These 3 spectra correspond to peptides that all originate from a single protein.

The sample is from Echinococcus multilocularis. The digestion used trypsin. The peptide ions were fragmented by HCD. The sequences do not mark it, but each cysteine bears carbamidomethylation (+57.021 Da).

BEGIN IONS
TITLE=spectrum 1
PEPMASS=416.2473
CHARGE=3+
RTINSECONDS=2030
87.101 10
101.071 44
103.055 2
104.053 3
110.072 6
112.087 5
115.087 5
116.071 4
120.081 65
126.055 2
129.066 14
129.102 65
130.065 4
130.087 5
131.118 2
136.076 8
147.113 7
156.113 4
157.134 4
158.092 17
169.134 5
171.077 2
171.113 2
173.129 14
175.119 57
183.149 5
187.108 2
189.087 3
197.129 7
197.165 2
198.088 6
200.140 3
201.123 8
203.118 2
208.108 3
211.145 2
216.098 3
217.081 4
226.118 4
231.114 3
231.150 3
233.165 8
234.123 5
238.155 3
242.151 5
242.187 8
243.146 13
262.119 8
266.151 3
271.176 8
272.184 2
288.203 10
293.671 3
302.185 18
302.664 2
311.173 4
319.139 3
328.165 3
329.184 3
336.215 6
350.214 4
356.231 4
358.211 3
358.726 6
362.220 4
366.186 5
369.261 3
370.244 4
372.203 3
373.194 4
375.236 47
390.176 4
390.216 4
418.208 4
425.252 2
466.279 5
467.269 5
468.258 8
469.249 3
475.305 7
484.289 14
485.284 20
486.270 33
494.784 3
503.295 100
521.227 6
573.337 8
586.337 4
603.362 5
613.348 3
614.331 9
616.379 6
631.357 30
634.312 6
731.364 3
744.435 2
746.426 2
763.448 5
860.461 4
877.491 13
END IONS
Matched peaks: 175.119 = y1 +R | 288.203 = y2 +L | 375.236 = y3 +S | 503.295 = y4 +Q | 616.379 = y5 +L | 763.448 = y6 +F | 877.491 = y7 +N | 129.066 = b2 +GA | 242.151 = b3 +I | 370.244 = b4 +K | 484.289 = b5 +N | 631.357 = b6 +F | 744.435 = b7 +L | 158.092 = y1-NH3 | 271.176 = y2-NH3 | 358.211 = y3-NH3 | 485.284 = y4-H2O | 486.270 = y4-NH3 | 243.146 = y4-H2O 2+ | 746.426 = y6-NH3 | 860.461 = y7-NH3 | 494.784 = y8-NH3 2+ | 466.279 = b5-H2O | 613.348 = b6-H2O | 614.331 = b6-NH3 | 101.071 = a2 | 603.362 = a6 | 173.129 = internal-SL-CO | 198.088 = internal-QS-H2O | 201.123 = internal-SL | 216.098 = internal-QS | 234.123 = internal-NF-CO | 242.187 = internal-IK | 262.119 = internal-NF | 311.173 = internal-LQS-H2O | 329.184 = internal-LQS | 356.231 = internal-IKN | 390.216 = internal-KNF | 112.087 = imm(R-NH3) | 120.081 = imm(F)
ID: GAIKNFLQSLR
Match probability: 0.99

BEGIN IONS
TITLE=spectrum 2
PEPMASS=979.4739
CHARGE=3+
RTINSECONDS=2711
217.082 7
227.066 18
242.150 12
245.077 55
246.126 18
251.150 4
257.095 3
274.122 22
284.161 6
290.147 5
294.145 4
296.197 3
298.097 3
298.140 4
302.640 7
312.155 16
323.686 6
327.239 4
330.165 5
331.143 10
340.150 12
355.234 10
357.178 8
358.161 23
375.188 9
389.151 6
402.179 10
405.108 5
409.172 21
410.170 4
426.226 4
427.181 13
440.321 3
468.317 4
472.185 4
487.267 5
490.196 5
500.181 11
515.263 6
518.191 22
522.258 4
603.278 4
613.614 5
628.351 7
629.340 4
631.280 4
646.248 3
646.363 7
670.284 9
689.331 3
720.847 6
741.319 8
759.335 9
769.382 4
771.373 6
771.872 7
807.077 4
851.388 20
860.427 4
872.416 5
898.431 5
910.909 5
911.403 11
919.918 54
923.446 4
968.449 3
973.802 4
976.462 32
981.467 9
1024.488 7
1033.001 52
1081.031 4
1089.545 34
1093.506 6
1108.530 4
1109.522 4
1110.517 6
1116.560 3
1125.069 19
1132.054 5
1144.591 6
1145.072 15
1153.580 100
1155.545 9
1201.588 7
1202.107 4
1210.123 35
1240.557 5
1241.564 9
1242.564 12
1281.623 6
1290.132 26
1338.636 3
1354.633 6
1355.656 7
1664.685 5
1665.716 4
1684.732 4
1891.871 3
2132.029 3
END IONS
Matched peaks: 290.147 = y2 +DR | 646.363 = y5 +SLR | 323.686 = y5 2+ | 720.847 = y13 2+ | 771.373 = y14 2+ +T | 851.388 = y15 2+ +C | 919.918 = y16 2+ +H | 976.462 = y17 2+ +I | 1033.001 = y18 2+ +L | 1089.545 = y19 2+ +I | 1125.069 = y20 2+ +A | 1153.580 = y21 2+ +G | 1210.123 = y22 2+ +L | 1290.132 = y23 2+ +C | 860.427 = y23 3+ | 245.077 = b2 +ED | 358.161 = b3 +I | 518.191 = b4 +C | 631.280 = b5 +L | 759.335 = b7 +GA | 872.416 = b8 +I | 628.351 = y5-H2O | 629.340 = y5-NH3 | 1093.506 = y9-NH3 | 1684.732 = y15-NH3 | 910.909 = y16-H2O 2+ | 911.403 = y16-NH3 2+ | 1024.488 = y18-NH3 2+ | 1081.031 = y19-NH3 2+ | 1281.623 = y23-NH3 2+ | 227.066 = b2-H2O | 340.150 = b3-H2O | 500.181 = b4-H2O | 670.284 = b6-H2O | 741.319 = b7-H2O | 689.331 = b12-H2O 2+ | 217.082 = a2 | 330.165 = a3 | 490.196 = a4 | 603.278 = a5 | 973.802 = parent-NH3 3+ | 242.150 = internal-LGA | 246.126 = internal-IC-CO | 251.150 = internal-IH | 274.122 = internal-IC | 298.097 = internal-HC | 331.143 = internal-CLG | 355.234 = internal-LGAI | 389.151 = internal-DIC | 402.179 = internal-CLGA | 771.872 = y14 2+ M+1
ID: EDICLGAILIHCTGTTAGFMESLRDR
Match probability: 0.99

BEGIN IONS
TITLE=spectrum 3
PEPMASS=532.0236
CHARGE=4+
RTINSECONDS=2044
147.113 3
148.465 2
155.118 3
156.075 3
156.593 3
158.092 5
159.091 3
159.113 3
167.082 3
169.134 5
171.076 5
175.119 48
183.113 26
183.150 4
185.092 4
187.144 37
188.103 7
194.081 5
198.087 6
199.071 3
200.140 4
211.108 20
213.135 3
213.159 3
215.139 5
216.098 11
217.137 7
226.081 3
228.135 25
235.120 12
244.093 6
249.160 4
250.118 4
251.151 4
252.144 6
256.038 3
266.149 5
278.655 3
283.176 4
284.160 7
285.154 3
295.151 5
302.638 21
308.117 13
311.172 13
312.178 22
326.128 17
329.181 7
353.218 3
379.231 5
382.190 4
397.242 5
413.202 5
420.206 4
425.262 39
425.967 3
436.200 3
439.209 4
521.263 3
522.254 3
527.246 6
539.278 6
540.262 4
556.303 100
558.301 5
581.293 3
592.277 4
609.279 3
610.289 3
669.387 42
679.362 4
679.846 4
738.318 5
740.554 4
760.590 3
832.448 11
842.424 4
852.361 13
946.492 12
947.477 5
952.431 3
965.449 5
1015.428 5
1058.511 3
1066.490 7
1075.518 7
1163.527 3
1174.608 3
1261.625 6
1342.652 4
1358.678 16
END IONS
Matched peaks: 175.119 = y1 +R | 312.178 = y2 +H | 156.593 = y2 2+ | 425.262 = y3 +L | 213.135 = y3 2+ | 556.303 = y4 +M | 278.655 = y4 2+ | 669.387 = y5 +L | 832.448 = y6 +Y | 946.492 = y7 +N | 1174.608 = y9 +VE | 1261.625 = y10 +S | 1358.678 = y11 +P | 679.846 = y11 2+ | 228.135 = b2 +LN | 329.181 = b3 +T | 158.092 = y1-NH3 | 295.151 = y2-NH3 | 539.278 = y4-NH3 | 1058.511 = y8-NH3 | 211.108 = b2-NH3 | 311.172 = b3-H2O | 581.293 = b11-H2O 2+ | 200.140 = a2 | 167.082 = internal-PS-H2O | 185.092 = internal-PS | 187.144 = internal-TI-CO | 188.103 = internal-NT-CO | 198.087 = internal-NT-H2O | 215.139 = internal-TI | 216.098 = internal-NT | 226.081 = internal-EN-H2O | 235.120 = internal-HP | 244.093 = internal-EN | 251.151 = internal-LH | 266.149 = internal-PSV-H2O | 284.160 = internal-PSV | 326.128 = internal-GMH | 382.190 = internal-MLH | 413.202 = internal-PSVE | 439.209 = internal-IGMH | 527.246 = internal-PSVEN
ID: LNTIGMHPSVENYLMLHR
Match probability: 0.99

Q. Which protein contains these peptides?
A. Ndr (EmuJ_001065500, A0A068YLB9).

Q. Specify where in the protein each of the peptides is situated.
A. EDICLGAILIHCTGTTAGFMESLRDR (129-154), LNTIGMHPSVENYLMLHR (160-177), GAIKNFLQSLR (196-206).

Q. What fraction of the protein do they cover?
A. 15% of the sequence (55 out of 365 residues).